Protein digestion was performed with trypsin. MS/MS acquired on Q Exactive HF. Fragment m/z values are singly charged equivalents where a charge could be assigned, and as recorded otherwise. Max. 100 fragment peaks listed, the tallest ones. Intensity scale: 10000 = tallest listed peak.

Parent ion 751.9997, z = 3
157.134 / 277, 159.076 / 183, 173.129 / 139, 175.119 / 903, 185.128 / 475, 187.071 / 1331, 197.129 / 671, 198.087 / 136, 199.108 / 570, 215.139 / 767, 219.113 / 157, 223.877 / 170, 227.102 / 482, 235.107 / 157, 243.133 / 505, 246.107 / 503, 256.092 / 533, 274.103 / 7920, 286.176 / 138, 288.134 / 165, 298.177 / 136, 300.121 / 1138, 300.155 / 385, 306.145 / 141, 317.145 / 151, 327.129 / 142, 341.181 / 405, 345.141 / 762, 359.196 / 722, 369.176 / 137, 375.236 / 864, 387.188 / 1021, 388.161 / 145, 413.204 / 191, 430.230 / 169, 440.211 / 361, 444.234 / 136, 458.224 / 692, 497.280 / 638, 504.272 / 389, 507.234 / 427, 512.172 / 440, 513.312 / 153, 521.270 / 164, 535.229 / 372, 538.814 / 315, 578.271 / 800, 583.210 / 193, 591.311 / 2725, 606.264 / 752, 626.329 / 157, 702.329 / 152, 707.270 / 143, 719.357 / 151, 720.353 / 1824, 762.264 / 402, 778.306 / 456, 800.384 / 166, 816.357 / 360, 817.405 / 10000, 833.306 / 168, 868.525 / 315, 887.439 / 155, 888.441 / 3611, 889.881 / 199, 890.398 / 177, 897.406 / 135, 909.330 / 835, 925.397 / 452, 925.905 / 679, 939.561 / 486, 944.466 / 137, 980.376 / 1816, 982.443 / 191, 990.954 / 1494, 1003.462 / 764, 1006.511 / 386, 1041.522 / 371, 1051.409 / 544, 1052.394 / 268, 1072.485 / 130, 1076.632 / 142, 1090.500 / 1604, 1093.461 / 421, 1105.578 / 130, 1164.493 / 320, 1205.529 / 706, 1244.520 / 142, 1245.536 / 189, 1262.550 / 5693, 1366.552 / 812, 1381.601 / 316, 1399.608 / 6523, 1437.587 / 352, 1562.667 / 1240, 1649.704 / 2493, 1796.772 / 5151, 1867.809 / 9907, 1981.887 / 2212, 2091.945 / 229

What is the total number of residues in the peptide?
Residue count: 21.

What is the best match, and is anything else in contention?
SGEIAFSYHGDSDAPESESIR, probability 99%

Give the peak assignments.
175.119 y1
375.236 y3
504.272 y4
591.311 y5
720.353 y6
817.405 y7
888.441 y8
1003.462 y9
1090.500 y10
1205.529 y11
1262.550 y12
1399.608 y13
1562.667 y14
1649.704 y15
1796.772 y16
1867.809 y17
990.954 y18^2
274.103 b3
387.188 b4
458.224 b5
1164.493 b11
1366.552 b13
1437.587 b14
800.384 y7-NH3
1072.485 y10-H2O
1381.601 y13-H2O
816.357 y15-H2O^2
889.881 y16-H2O^2
925.397 y17-H2O^2
982.443 y18-NH3^2
256.092 b3-H2O
369.176 b4-H2O
440.211 b5-H2O
246.107 a3
430.230 a5
157.134 int IA-CO
159.076 int GE-CO
185.128 int IA
187.071 int GE
199.108 int PE-CO
215.139 int EI-CO
219.113 int AF
227.102 int PE
235.107 int FS
243.133 int EI
288.134 int AFS-H2O
300.155 int GEI
306.145 int AFS
388.161 int SYH
535.229 int FSYH
925.905 y17-H2O^2 M+1

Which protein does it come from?
MHD domain-containing protein (BJF96_g8814, A0AA45AIC7), residues 623 to 643 (shared; other genes: 1).

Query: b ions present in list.
b3, b4, b5, b11, b13 and b14.